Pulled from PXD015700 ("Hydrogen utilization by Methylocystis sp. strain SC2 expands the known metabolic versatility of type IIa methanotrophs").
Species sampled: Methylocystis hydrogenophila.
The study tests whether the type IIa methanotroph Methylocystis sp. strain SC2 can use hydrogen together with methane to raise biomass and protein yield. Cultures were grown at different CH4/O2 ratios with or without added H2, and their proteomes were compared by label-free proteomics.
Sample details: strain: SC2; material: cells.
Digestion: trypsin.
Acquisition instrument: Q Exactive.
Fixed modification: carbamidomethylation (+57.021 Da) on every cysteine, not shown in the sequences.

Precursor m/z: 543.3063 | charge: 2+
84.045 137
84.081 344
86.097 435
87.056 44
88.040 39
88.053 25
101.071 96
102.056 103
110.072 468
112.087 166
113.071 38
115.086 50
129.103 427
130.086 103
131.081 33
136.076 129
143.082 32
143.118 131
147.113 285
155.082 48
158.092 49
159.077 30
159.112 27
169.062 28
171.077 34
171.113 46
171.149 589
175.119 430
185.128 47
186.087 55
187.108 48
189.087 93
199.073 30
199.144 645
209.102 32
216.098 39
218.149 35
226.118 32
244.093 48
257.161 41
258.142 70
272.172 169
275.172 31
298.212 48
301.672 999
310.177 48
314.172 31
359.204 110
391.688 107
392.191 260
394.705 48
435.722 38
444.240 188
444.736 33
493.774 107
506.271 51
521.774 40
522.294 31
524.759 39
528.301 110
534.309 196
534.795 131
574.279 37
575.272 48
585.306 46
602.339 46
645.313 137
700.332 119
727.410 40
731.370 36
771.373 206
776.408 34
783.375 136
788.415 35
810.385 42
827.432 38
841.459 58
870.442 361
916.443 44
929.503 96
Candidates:
* VVVADSRSPR, probability 0.99
PTMs: none
Formula: C45H80N16O15
Theoretical neutral mass: 1084.5989 Da
Precursor error: -0.8 ppm
Share of listed intensity explained: 48%
Backbone bonds with an ion: 7 of 9
Assignments: y1 = 175.119 | y2 = 272.172 | y3 = 359.204 | y5 = 602.339 | y5^2+ = 301.672 | y7^2+ = 394.705 | y8^2+ = 444.240 | y9^2+ = 493.774 | b2 = 199.144 | b3 = 298.212 | b7 = 727.410 | y1-NH3 = 158.092 | y5-NH3 = 585.306 | y6-NH3 = 700.332 | y7-NH3 = 771.373 | y8-NH3 = 870.442 | y8-NH3^2+ = 435.722 | a2 = 171.149 | precursor-NH3^2+ = 534.795 | VA-CO internal = 143.118 | VA internal = 171.113 | immonium D = 88.040 | immonium R-NH3 = 112.087